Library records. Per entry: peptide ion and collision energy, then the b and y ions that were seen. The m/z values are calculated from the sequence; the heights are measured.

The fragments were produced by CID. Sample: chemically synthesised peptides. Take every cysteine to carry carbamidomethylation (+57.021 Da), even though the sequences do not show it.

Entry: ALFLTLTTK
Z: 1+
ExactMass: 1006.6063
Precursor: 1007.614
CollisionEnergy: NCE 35
data:
- [332.20, 21, "b3"]
- [349.21, 40, "y3"]
- [445.28, 33, "b4"]
- [462.29, 53, "y4"]
- [546.33, 88, "b5"]
- [563.34, 100, "y5"]
- [659.41, 60, "b6"]
- [676.42, 60, "y6"]
- [760.46, 49, "b7"]
- [823.49, 63, "y7"]
- [861.51, 19, "b8"]
- [936.58, 7, "y8"]

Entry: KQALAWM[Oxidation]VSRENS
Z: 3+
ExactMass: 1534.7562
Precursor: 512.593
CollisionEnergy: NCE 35
data:
- [220.09, 2, "y2"]
- [253.12, 2, "y4²⁺"]
- [257.16, 1, "b2"]
- [296.64, 2, "y5²⁺"]
- [328.20, 4, "b3"]
- [346.17, 9, "y6²⁺"]
- [349.14, 9, "y3"]
- [419.69, 16, "y7²⁺"]
- [423.22, 100, "b7²⁺"]
- [441.28, 10, "b4"]
- [472.75, 23, "b8²⁺"]
- [505.24, 8, "y4"]
- [548.25, 5, "y9²⁺"]
- [592.27, 38, "y5"]
- [594.32, 13, "b10²⁺"]
- [604.79, 2, "y10²⁺"]
- [640.31, 2, "y11²⁺"]
- [658.84, 32, "b11²⁺"]
- [691.34, 49, "y6"]
- [698.40, 19, "b6"]
- [704.34, 6, "y12²⁺"]
- [715.86, 74, "b12²⁺"]
- [838.37, 4, "y7"]
- [845.43, 11, "b7"]
- [944.50, 1, "b8"]

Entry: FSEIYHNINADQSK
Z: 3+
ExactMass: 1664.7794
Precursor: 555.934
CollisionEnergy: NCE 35
data:
- [235.11, 9, "b2"]
- [331.66, 1, "y6²⁺"]
- [362.20, 2, "y3"]
- [364.15, 4, "b3"]
- [446.20, 2, "b7²⁺"]
- [477.23, 8, "y4"]
- [502.75, 6, "b8²⁺"]
- [513.75, 8, "y9²⁺"]
- [548.27, 7, "y5"]
- [595.28, 33, "y10²⁺"]
- [651.83, 18, "y11²⁺"]
- [652.80, 14, "b11²⁺"]
- [662.31, 19, "y6"]
- [716.35, 100, "y12²⁺"]
- [759.86, 50, "y13²⁺"]
- [775.39, 1, "y7"]
- [889.44, 2, "y8"]
- [891.40, 2, "b7"]

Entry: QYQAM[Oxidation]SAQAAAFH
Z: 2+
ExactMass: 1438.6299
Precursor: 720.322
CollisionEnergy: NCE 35
data:
- [292.13, 8, "b2"]
- [303.15, 20, "y2"]
- [374.18, 52, "y3"]
- [420.19, 12, "b3"]
- [445.22, 32, "y4"]
- [475.21, 8, "y9²⁺"]
- [491.22, 4, "b4"]
- [510.73, 4, "y10²⁺"]
- [516.26, 44, "y5"]
- [574.76, 20, "y11²⁺"]
- [638.26, 8, "b5"]
- [644.32, 40, "y6"]
- [656.29, 4, "y12²⁺"]
- [796.33, 8, "b7"]
- [802.38, 100, "y8"]
- [924.39, 8, "b8"]
- [949.42, 44, "y9"]
- [995.43, 8, "b9"]
- [1020.46, 52, "y10"]
- [1066.46, 16, "b10"]
- [1137.50, 8, "b11"]
- [1148.52, 20, "y11"]
- [1284.57, 8, "b12"]

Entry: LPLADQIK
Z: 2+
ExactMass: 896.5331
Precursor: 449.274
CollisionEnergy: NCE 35
data:
- [211.14, 7, "b2"]
- [324.23, 2, "b3"]
- [344.21, 4, "y6²⁺"]
- [388.26, 2, "y3"]
- [392.73, 100, "y7²⁺"]
- [395.27, 1, "b4"]
- [503.28, 5, "y4"]
- [510.29, 2, "b5"]
- [574.32, 13, "y5"]
- [687.40, 24, "y6"]
- [751.43, 2, "b7"]
- [784.46, 8, "y7"]

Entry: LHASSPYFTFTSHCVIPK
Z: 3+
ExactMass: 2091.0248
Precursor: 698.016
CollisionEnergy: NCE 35
data:
- [244.17, 8, "y2"]
- [251.15, 12, "b2"]
- [322.19, 6, "b3"]
- [357.25, 2, "y3"]
- [409.22, 1, "b4"]
- [471.25, 6, "y8²⁺"]
- [496.25, 2, "b5"]
- [616.35, 3, "y5"]
- [668.84, 2, "y11²⁺"]
- [670.32, 2, "b12²⁺"]
- [753.41, 4, "y6"]
- [756.37, 2, "b7"]
- [798.90, 13, "y13²⁺"]
- [818.86, 3, "b14²⁺"]
- [840.44, 4, "y7"]
- [842.41, 10, "y14²⁺"]
- [868.40, 16, "b15²⁺"]
- [885.93, 27, "y15²⁺"]
- [903.44, 3, "b8"]
- [921.45, 100, "y16²⁺"]
- [924.94, 40, "b16²⁺"]
- [941.49, 4, "y8"]
- [973.47, 2, "b17²⁺"]
- [1004.48, 1, "b9"]
- [1088.56, 2, "y9"]
- [1189.60, 2, "y10"]

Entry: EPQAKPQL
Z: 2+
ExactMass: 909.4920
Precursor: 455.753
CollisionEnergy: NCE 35
data:
- [132.10, 8, "y1"]
- [243.16, 1, "y4²⁺"]
- [260.16, 2, "y2"]
- [277.65, 2, "b5²⁺"]
- [326.18, 4, "b6²⁺"]
- [342.71, 70, "y6²⁺"]
- [357.21, 100, "y3"]
- [390.21, 4, "b7²⁺"]
- [391.23, 5, "y7²⁺"]
- [426.20, 2, "b4"]
- [485.31, 61, "y4"]
- [556.35, 58, "y5"]
- [651.35, 1, "b6"]
- [684.40, 8, "y6"]